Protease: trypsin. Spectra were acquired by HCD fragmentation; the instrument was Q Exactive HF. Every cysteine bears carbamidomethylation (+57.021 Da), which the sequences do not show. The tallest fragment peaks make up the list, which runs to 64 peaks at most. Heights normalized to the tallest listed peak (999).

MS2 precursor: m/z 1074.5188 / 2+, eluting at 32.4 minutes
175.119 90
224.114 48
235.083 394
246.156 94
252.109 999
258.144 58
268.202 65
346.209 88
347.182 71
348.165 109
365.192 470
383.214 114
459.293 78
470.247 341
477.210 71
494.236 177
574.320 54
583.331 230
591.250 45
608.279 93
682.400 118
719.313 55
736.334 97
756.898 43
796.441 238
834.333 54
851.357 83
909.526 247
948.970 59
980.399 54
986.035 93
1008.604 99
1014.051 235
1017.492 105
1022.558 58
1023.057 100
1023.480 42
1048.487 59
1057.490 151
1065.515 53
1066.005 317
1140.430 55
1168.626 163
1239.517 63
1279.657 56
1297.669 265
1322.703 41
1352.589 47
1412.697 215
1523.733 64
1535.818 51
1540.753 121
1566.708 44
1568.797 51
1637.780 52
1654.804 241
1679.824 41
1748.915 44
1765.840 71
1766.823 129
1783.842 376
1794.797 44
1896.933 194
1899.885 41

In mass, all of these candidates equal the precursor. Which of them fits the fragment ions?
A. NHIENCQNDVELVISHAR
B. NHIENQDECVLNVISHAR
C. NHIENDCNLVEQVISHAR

It is B, NHIENQDECVLNVISHAR. Tally of matched b and y ions: 17 for A, 28 for B and 17 for C.

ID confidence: high
Assignments: 175.12 -> y1, 246.16 -> y2, 383.21 -> y3, 470.25 -> y4, 583.33 -> y5, 682.40 -> y6, 796.44 -> y7, 909.53 -> y8, 1008.60 -> y9, 1168.63 -> y10, 1297.67 -> y11, 1412.70 -> y12, 1540.75 -> y13, 1654.80 -> y14, 1783.84 -> y15, 1896.93 -> y16, 948.97 -> y16^2, 1017.49 -> y17^2, 252.11 -> b2, 365.19 -> b3, 494.24 -> b4, 608.28 -> b5, 736.33 -> b6, 851.36 -> b7, 980.40 -> b8, 1140.43 -> b9, 1239.52 -> b10, 1352.59 -> b11, 1279.66 -> y11-18, 1523.73 -> y13-17, 1637.78 -> y14-17, 1766.82 -> y15-17, 235.08 -> b2-17, 347.18 -> b3-18, 348.17 -> b3-17, 477.21 -> b4-17, 591.25 -> b5-17, 719.31 -> b6-17, 834.33 -> b7-17, 224.11 -> a2, 1065.52 -> precursor-18^2, 1066.01 -> precursor-17^2